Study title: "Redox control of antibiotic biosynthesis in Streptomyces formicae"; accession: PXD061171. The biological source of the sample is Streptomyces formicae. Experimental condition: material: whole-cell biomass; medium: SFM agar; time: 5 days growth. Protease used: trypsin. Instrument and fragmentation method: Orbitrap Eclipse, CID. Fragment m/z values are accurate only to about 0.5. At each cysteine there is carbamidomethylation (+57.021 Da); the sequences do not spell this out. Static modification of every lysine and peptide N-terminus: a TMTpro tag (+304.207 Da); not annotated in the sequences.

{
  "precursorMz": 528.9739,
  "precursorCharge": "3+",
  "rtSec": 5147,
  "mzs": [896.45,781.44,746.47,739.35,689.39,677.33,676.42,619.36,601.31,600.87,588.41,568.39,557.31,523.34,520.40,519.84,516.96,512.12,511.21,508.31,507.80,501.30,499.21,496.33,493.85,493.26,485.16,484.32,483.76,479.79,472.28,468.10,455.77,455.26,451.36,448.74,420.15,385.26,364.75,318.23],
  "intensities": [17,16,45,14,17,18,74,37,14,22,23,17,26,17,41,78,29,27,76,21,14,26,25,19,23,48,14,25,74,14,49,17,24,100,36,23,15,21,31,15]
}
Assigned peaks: 385.26 = y_3 +PLR, 472.28 = y_4 +S, 619.36 = y_5 +F, 676.42 = y_6 +G, 420.15 = y_7++ +Y, 896.45 = y_8 +G, 448.74 = y_8++, 499.21 = y_9++ +T, 588.41 = b_3 +LGI, 689.39 = b_4 +T, 746.47 = b_5 +G, 455.26 = b_6++ +Y, 483.76 = b_7++ +G, 557.31 = b_8++ +F, 600.87 = b_9++ +S, 677.33 = y_6 isotope
Assignment: LGITGYGFSPLR
Confidence: 99%
Runners-up: none found
Mods: only the fixed ones | Molecular formula: C68[13C]7H118N16[15N]2O19 | Calculated mass: 1583.8996 Da | Precursor error: +0.2 ppm | Explained intensity: 47% | Bond coverage: 7 of 11 | From protein: Peptidase (KY5_6824, A0A291QJU0) | Residues: 404-415 | Taxon: Streptomyces formicae | Observed mass: 1583.900 Da | Order not shown by the fragments: L1-I3, P10-R12